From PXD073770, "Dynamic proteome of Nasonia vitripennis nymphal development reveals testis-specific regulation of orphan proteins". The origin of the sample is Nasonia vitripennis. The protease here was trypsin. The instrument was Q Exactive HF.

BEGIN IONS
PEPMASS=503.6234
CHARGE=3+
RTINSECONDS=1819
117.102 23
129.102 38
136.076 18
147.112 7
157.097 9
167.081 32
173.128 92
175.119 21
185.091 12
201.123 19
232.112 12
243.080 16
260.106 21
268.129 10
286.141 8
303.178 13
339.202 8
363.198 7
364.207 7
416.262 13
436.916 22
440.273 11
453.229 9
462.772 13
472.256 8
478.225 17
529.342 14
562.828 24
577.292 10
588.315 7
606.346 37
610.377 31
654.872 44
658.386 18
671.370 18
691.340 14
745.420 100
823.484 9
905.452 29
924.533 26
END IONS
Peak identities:
173.128: a2
654.872: y12++
606.346: y11++
610.377: y5
924.533: y8
562.828: y10++
436.916: y12+++
175.119: y1
201.123: b2
462.772: y8++
440.273: y3
268.129: internal PST-H2O
823.484: y7
286.141: internal PST
Best hit: SLPSTVTNVGLHKR
Probability correct: 99%
Mods: none
Calculated mass: 1507.8471 Da
Error: +0.9 ppm
Matched intensity: 43%
Bond coverage: 8 of 13
Source protein: Fatty acid synthase (100121447, A0A7M7GC03)
Precursor neutral mass: 1507.848 Da
Residues the ladder does not order: S1-L2, T5-V6, N8-V9, G10-L11, H12-K13
Further peaks fit a co-eluting peptide: VC[Carbamidomethyl]SELIQR (2+), giving b2 260.106, y2 303.178, y3 416.262, y4 529.342, y5 658.386, y6 745.420, y7 905.452